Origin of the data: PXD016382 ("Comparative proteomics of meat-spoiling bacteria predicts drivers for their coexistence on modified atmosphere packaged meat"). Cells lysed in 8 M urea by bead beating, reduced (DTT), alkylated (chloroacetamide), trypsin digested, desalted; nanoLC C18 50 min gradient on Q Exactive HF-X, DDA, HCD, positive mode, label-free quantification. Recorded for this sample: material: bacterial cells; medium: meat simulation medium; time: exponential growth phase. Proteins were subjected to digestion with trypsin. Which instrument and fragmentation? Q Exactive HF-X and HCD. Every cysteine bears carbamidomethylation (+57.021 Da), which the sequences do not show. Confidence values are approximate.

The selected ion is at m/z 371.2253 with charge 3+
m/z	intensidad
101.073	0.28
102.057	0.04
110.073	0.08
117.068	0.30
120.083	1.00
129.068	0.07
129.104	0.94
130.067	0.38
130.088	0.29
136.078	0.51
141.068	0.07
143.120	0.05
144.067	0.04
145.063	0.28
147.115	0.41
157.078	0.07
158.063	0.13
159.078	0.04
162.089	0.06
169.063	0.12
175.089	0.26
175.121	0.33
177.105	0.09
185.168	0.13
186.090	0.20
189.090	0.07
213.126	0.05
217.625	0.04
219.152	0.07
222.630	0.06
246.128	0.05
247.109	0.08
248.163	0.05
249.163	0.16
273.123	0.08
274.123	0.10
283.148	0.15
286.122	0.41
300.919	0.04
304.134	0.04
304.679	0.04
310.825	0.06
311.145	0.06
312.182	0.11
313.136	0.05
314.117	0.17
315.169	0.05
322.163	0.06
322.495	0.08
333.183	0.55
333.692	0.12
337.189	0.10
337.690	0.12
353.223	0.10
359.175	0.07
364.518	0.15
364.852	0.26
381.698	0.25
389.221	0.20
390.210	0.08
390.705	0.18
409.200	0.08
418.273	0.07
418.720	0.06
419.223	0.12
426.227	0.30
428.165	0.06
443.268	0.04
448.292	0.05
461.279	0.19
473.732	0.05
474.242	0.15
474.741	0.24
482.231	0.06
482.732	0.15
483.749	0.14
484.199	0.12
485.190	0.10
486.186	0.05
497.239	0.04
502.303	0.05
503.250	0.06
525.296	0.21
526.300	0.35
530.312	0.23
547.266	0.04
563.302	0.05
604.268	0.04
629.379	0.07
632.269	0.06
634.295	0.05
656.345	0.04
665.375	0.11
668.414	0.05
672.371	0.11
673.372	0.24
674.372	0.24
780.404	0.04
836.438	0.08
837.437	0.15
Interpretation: DTVKHLGLTK 0.90
Modified residues: none; Monoisotopic mass: 1110.6397 Da; Bonds covered: 5 of 9; Taxon: Carnobacterium maltaromaticum; Residues the ladder does not order: D1-T2, V3-K4, H5-L6, G7-L8
Fragment matches: 129.104 [y1-H2O]; 147.115 [y1]; 130.088 [y1-NH3]; 110.073 [immonium H]; 189.090 [a2]; 418.273 [y4]; 222.630 [b4²⁺]; 668.414 [y6]; 563.302 [b5-H2O]; 248.163 [y2]; 448.292 [y8²⁺]